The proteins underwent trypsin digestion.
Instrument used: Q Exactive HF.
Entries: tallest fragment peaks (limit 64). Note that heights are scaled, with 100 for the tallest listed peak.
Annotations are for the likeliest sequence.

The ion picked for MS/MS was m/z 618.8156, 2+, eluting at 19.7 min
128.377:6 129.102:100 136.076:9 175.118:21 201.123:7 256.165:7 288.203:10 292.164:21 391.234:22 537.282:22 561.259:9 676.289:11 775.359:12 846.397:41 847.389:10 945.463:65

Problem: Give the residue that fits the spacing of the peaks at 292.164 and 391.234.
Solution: With a residue mass of 99.068, valine (V) matches the gap of 99.070.

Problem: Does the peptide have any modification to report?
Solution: None to report.

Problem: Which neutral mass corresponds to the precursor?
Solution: Multiplying (m/z − 1.00728) by 2 gives a neutral mass of 1235.617 Da.

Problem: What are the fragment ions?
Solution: y1 +R at 175.118; y5 at 561.259; y6 +D at 676.289; y7 +V at 775.359; y8 +A at 846.397; y9 +V at 945.463; y10++ +K at 537.282; b2 +YK at 292.164; b3 +V at 391.234; Imm-Y at 136.076

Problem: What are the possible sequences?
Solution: {"YKVAVDAEEGR": "near certain"}

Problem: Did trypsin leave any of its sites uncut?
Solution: Yes: after K2 (1 in all).

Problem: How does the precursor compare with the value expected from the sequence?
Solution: m/z (calc) = 618.8146; error = +1.6 ppm.

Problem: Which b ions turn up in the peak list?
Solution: b2 and b3.